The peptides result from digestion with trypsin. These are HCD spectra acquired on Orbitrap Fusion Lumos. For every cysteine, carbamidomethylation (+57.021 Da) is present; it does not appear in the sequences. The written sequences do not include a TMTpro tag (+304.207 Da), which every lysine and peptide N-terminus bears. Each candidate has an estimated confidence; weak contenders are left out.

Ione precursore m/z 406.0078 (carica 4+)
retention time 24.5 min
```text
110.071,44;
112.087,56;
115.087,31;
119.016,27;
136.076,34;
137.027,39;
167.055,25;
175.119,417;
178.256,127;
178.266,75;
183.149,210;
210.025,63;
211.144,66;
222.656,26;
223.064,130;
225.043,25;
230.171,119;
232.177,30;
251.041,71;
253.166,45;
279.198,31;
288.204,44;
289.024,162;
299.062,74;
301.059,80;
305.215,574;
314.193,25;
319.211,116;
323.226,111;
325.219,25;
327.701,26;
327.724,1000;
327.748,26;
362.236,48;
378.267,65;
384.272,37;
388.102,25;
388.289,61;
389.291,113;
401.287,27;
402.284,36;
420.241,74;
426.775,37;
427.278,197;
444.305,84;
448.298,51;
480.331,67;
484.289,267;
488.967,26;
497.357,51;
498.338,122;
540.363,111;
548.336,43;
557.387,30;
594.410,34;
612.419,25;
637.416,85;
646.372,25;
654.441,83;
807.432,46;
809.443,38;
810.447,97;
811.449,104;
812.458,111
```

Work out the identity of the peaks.
  175.119 y(1)
  444.305 y(3)
  222.656 y(3)^2+
  557.387 y(4)
  279.198 y(4)^2+
  654.441 y(5)
  327.724 y(5)^2+
  420.241 b(1)
  426.775 b(2)^2+
  484.289 b(3)^2+
  314.193 y(2)-17
  427.278 y(3)-17
  540.363 y(4)-17
  637.416 y(5)-17
  319.211 y(5)-17^2+
  183.149 int. PI-28
  211.144 int. PI
  480.331 int. PILR
  548.336 int. KD
  112.087 Imm-R-17
  305.215 whole tag

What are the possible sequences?
DKDPILRR
Posterior probability: 0.99

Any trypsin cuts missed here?
Cleavage did not occur after K2 and R7; the total is 2.

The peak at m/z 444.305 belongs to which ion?
That peak, m/z 444.305, is y(3): the last 3 residues (LRR), charge 1+.

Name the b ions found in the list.
b1, b2 and b3.